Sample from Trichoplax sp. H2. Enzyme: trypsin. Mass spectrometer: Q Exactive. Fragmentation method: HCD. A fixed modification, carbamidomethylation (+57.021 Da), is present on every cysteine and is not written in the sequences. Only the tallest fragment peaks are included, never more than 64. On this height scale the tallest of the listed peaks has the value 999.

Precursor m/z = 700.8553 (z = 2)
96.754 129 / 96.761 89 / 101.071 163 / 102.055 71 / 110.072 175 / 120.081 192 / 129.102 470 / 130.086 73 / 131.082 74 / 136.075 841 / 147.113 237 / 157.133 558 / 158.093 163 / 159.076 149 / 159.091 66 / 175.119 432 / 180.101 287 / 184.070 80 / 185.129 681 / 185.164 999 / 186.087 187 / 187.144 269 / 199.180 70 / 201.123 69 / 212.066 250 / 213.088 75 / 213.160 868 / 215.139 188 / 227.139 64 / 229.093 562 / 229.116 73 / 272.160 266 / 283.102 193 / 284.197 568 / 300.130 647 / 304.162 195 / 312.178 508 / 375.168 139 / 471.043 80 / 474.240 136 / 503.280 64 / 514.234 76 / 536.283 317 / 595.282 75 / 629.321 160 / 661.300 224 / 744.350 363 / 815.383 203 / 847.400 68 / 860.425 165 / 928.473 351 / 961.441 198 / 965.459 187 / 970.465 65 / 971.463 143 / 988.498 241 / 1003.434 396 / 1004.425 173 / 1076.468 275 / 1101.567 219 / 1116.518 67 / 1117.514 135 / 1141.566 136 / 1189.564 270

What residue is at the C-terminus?
Lysine, symbol K.

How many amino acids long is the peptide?
It has 12 residues.

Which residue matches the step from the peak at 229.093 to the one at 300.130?
The gap is 71.037, which matches alanine (A), residue mass 71.037.

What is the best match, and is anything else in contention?
NNALQEEVNELK
Est. probability: 0.99
Close rivals: n/a

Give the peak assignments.
- 300.130: b3
- 229.093: b2
- 129.102: y1-H2O
- 212.066: b2-NH3
- 988.498: y8
- 147.113: y1
- 1101.567: y9
- 283.102: b3-NH3
- 860.425: y7
- 101.071: Q immonium
- 971.463: y8-NH3
- 130.086: y1-NH3
- 102.055: E immonium
- 503.280: y4
Further peaks fit a co-eluting peptide: IVLDNSVFSDHR, charge 2, m/z 701.36; its peaks: y1 175.119, b2 213.160, y2 312.178, y4 514.234, y5 661.300, y7 847.400, y8 961.441, y9 1076.468, y10 1189.564